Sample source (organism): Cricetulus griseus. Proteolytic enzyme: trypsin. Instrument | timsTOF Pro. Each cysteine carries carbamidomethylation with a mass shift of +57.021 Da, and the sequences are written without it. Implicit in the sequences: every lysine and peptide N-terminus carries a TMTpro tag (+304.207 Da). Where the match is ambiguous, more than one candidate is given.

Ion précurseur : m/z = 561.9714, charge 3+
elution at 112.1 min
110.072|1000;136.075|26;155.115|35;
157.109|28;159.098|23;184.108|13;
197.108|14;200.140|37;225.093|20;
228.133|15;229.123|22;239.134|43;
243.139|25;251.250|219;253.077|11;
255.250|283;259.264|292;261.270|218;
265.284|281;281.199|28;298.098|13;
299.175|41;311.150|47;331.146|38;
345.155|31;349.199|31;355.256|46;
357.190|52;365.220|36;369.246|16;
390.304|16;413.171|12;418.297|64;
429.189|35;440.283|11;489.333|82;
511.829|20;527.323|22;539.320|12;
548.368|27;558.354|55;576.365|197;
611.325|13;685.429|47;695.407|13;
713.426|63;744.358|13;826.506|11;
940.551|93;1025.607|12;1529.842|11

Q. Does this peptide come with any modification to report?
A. None.

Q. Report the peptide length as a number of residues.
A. Length: 12 residues.

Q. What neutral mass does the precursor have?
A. Using (m/z − 1.00728) × 3, the mass is 1682.892 Da.

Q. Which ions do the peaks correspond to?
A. 429.19 (y3 +CHL) | 744.36 (y6 +LAM) | 418.30 (b1 +L) | 489.33 (b2 +A) | 576.37 (b3 +S) | 713.43 (b4 +H) | 826.51 (b5 +L) | 940.55 (b6 +N) | 527.32 (b7(2+) +L) | 558.35 (b3-18) | 695.41 (b4-18) | 390.30 (a1) | 548.37 (a3) | 685.43 (a4) | 200.14 (internal LN-28) | 228.13 (internal LN) | 298.10 (internal CH) | 110.07 (immonium H)

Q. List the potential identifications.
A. LASHLNLAMCHL
Posterior probability: 99%

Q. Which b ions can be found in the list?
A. b1, b2, b3, b4, b5, b6 and b7.

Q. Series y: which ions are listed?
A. y3 and y6.

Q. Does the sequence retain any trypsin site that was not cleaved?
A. Missed sites: 0.

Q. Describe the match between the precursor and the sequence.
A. Referenced to the computed m/z of 561.9713, the error is +0.2 ppm.